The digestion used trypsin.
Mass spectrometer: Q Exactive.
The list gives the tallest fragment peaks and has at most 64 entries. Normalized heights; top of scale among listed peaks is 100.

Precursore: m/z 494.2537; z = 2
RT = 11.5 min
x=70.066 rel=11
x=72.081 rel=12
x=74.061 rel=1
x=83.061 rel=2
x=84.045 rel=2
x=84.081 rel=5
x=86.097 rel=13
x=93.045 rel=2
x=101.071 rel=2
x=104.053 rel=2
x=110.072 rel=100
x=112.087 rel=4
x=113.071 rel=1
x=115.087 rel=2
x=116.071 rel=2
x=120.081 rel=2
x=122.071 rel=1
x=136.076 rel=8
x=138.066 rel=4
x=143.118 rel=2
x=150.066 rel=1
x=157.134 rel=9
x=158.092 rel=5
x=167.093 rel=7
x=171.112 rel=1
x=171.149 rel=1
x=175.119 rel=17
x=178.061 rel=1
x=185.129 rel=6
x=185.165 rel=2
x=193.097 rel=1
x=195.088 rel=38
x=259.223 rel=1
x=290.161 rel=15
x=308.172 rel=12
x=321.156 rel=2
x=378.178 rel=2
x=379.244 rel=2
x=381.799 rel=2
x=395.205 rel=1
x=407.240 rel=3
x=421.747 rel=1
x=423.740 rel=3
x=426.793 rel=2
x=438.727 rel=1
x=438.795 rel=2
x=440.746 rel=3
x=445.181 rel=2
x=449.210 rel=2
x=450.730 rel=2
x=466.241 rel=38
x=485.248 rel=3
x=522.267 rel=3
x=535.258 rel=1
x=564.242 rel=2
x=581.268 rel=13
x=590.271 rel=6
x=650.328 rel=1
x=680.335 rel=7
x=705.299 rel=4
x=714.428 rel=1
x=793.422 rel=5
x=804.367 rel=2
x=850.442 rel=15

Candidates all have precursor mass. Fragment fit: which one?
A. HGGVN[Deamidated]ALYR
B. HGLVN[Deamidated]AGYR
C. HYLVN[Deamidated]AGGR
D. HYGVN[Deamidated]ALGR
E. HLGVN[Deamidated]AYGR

B - HGLVN[Deamidated]AGYR.

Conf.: 0.99
Fragment assignments: 175.119 [y1 +R] | 395.205 [y3 +GY] | 466.241 [y4 +A] | 581.268 [y5 +N[Deamidated]] | 680.335 [y6 +V] | 793.422 [y7 +L] | 850.442 [y8 +G] | 195.088 [b2 +HG] | 308.172 [b3 +L] | 407.240 [b4 +V] | 522.267 [b5 +N[Deamidated]] | 650.328 [b7 +AG] | 158.092 [y1-NH3] | 321.156 [y2-NH3] | 378.178 [y3-NH3] | 449.210 [y4-NH3] | 564.242 [y5-NH3] | 290.161 [b3-H2O] | 167.093 [a2] | 379.244 [a4] | 485.248 [parent-H2O²⁺] | 143.118 [int. GL-CO] | 171.112 [int. GL] | 72.081 [imm V] | 86.097 [imm L/I] | 110.072 [imm H] | 112.087 [imm R-NH3] | 136.076 [imm Y]